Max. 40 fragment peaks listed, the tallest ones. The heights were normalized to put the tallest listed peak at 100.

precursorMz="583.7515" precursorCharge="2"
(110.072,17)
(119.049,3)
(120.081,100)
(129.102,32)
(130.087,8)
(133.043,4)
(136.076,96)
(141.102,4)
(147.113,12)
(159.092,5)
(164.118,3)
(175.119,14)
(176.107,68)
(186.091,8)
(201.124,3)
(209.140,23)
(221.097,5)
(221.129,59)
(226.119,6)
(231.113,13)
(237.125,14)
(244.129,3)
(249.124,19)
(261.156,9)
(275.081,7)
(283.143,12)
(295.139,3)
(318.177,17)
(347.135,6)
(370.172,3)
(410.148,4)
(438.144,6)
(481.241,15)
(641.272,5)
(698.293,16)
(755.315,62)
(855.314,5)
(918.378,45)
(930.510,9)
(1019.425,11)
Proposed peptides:
1. FTYGGC[Carbamidomethyl]YGNK, probability 99%
PTMs: carbamidomethylation on C6 | Calculated monoisotopic mass: 1165.4862 Da | Error: +1.9 ppm | Explained intensity: 71% | Source protein: Kunitz-type protease inhibitor 1 (SPINT1, O43278) | Residues: 419-428 | Organism: Homo sapiens | Residues whose order the peaks leave open: none
Explained peaks: {"y1+": 147.11, "y2+": 261.16, "y3+": 318.18, "y4+": 481.24, "y5+": 641.27, "y6+": 698.29, "y7+": 755.32, "y8+": 918.38, "y9+": 1019.43, "b2+": 249.12, "y1-H2O+": 129.10, "y1-NH3+": 130.09, "y2-NH3+": 244.13, "b2-H2O+": 231.11, "a2+": 221.13, "int GGC[Carbamidomethyl]": 275.08, "int YGGC[Carbamidomethyl]": 438.14, "imm F": 120.08, "imm C(cam)": 133.04, "imm Y": 136.08}

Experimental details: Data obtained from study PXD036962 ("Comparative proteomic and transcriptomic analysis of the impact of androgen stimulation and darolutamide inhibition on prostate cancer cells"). Taxon: Homo sapiens. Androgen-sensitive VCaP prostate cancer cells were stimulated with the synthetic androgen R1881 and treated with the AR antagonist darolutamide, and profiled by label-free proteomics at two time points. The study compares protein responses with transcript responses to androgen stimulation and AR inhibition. Sample details: strain: VCaP; material: prostate cancer cell line. Proteolytic enzyme: trypsin. The measurements used Q Exactive Plus as the mass spectrometer and HCD for fragmentation.